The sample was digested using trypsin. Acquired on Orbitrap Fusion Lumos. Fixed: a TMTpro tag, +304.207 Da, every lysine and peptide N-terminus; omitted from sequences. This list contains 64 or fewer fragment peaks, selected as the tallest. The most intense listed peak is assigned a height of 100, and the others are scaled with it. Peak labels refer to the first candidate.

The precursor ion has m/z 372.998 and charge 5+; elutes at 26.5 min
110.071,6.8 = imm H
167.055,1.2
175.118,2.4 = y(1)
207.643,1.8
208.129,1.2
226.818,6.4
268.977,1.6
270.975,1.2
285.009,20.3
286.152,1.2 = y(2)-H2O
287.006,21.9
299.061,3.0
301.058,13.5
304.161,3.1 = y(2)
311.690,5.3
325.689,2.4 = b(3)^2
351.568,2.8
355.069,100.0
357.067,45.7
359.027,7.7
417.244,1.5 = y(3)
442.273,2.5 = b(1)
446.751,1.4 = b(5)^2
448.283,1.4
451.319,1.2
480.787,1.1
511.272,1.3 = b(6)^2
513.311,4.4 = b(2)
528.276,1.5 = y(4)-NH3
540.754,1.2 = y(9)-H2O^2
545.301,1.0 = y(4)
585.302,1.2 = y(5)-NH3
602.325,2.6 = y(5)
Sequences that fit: {"HAHLEETHGQIER": "strong"}
Formula: C73[13C]7H126N24[15N]2O25
Cleavages seen: 10 of 12
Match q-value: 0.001
Observed mass: 1859.954 Da
Termini: one end was not made by the enzyme
Order not shown by the fragments: L4-E5, T7-H8